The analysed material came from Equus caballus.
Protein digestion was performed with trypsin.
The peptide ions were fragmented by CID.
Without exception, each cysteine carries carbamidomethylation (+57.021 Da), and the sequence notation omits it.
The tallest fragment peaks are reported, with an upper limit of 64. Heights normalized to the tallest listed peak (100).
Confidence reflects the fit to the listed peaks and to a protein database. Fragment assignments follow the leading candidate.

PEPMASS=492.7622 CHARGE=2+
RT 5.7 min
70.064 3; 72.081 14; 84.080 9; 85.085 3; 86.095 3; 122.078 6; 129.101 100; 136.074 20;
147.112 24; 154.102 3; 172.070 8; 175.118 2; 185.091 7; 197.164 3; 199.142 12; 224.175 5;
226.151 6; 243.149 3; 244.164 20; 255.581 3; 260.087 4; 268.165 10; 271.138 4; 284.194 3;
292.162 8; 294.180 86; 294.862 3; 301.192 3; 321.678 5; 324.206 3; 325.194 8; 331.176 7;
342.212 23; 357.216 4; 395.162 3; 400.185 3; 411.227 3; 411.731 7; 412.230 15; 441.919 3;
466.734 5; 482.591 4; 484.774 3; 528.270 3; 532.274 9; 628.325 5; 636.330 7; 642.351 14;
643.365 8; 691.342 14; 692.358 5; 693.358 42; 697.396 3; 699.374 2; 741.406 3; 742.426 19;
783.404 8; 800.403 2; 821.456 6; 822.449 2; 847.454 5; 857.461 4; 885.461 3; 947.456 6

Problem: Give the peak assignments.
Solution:
147.112,y1 +K
294.180,y2 +F
636.330,y5 +NVE
693.358,y6 +G
821.456,y7 +K
411.227,y7(2+)
292.162,b2 +YK
691.342,b6
129.101,y1-18
331.176,b3-18
271.138,internal GNV
72.081,immonium V
84.080,immonium K-17
136.074,immonium Y

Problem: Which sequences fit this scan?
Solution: YKGNVEFK
Probability correct: 0.98
Other candidates: none

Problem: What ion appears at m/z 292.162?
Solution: m/z 292.162 is b2: the first 2 residues (YK), charge 1+.

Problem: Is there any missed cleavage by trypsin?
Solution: Yes, 1; the enzyme did not cut after K2.

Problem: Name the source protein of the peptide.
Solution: Glyceraldehyde-3-phosphate dehydrogenase (GAPDHS, A0A3Q2LU41), residues 115 to 122.